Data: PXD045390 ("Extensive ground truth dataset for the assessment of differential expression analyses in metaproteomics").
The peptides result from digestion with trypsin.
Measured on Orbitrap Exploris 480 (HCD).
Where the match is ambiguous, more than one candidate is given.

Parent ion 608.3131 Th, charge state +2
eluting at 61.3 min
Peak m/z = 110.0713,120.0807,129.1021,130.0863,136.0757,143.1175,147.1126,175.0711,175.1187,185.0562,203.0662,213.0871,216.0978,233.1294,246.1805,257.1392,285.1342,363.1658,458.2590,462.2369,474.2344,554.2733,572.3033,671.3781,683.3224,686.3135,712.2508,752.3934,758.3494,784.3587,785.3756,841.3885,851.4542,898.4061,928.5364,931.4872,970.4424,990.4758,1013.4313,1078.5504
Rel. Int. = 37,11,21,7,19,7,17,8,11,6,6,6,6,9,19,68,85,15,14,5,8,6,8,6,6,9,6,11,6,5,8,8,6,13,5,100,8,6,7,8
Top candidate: HFPYVNPDVK
Confidence in the match: very high, 99%
Mass error: +2.7 ppm; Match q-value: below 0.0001; Observed mass: 1214.612 Da; Order not shown by the fragments: P3-Y4, P7-D8
Peak labels: 110.0713 -> H immonium, 120.0807 -> F immonium, 129.1021 -> y1-H2O, 130.0863 -> y1-NH3, 136.0757 -> Y immonium, 147.1126 -> y1, 213.0871 -> internal-PD, 246.1805 -> y2, 257.1392 -> a2, 285.1342 -> b2, 458.2590 -> y4, 474.2344 -> internal-PYVN, 572.3033 -> y5, 671.3781 -> y6, 686.3135 -> internal-PYVNPD, 931.4872 -> y8, 970.4424 -> b8, 1078.5504 -> y9